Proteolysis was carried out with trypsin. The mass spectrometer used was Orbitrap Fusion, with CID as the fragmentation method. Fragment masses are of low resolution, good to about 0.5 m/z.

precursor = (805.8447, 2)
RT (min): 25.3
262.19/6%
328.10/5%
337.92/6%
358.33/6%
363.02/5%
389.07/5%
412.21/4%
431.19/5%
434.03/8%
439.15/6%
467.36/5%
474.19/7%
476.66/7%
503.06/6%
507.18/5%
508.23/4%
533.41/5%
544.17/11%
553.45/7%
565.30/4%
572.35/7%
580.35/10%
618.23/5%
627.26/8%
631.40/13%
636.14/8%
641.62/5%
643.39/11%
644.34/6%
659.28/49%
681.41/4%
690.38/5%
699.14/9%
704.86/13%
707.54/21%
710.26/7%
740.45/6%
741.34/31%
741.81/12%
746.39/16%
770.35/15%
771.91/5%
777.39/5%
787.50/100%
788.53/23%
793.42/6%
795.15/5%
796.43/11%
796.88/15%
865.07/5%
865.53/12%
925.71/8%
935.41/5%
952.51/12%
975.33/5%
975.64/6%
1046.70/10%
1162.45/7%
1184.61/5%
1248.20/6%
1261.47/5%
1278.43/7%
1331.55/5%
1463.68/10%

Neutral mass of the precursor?
The neutral mass is 1609.675 Da, from (m/z − 1.00728) × 2.

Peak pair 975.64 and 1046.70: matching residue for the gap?
The distance between the peaks is 71.06, which fits the residue mass of alanine (A), 71.04.

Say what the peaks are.
262.19 (y2), 659.28 (y6), 746.39 (y7), 431.19 (y8^2), 975.64 (y9), 1046.70 (y10), 704.86 (y13^2), 770.35 (y14^2), 363.02 (b3), 565.30 (b5), 636.14 (b6), 865.53 (b8), 952.51 (b9), 1278.43 (b12), 544.17 (y5-H2O), 618.23 (b6-H2O), 935.41 (b9-NH3), 1261.47 (b12-NH3), 1331.55 (b13-H2O), 796.88 (precursor-H2O^2)

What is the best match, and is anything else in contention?
AMC[+57.0215]TTANDSPQTASR
Match probability: 0.99
Next best: none

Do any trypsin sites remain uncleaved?
Zero missed sites.